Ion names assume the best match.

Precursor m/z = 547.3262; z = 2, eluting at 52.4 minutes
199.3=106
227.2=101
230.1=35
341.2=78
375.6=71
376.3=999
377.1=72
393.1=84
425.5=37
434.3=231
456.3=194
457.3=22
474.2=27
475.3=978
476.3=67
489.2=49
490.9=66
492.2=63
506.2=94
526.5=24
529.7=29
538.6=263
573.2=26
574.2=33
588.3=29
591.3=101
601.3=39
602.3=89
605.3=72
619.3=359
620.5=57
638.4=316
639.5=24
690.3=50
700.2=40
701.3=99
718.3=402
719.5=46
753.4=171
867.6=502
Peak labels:
mz,ion
376.3,y1 +K[TMT6plex]
475.3,y2 +V
638.4,y3 +Y
753.4,y4 +D
867.6,y5 +N
434.3,y5++
490.9,y6++ +I
227.2,b2 +LI
341.2,b3 +N
456.3,b4 +D
619.3,b5 +Y
718.3,b6 +V
601.3,b5-H2O
602.3,b5-NH3
701.3,b6-NH3
199.3,a2
591.3,a5
690.3,a6
538.6,prec-H2O++
377.1,y1 iso1
476.3,y2 iso1
639.5,y3 iso1
719.5,b6 iso1
Candidate: LINDYVK[TMT6plex] (confidence 99%)
Molecular formula: C48[13C]4H85N10[15N]O14 | Precursor mass error: -0.3 ppm | Backbone bonds with an ion: 6 of 6 | From protein: Alpha-1-antichymotrypsin (SERPINA3, P01011) | Position in protein: 179-185 | Organism: Homo sapiens | Precursor neutral mass: 1092.638 Da | Order taken from the database: none

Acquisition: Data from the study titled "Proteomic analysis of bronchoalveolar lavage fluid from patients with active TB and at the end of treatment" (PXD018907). The sample was taken from Homo sapiens. The sample: material: bronchoalveolar lavage fluid supernatant; mixed groups: active TB pretreatment and end of treatment in one TMT set; extract: albumin and IgG depleted, C18 StageTip fractionated peptides; fraction: fraction 3. Proteolysis was carried out with trypsin. MS/MS on Orbitrap Fusion Lumos, fragmentation by CID. Fragment m/z values are accurate only to about 0.5.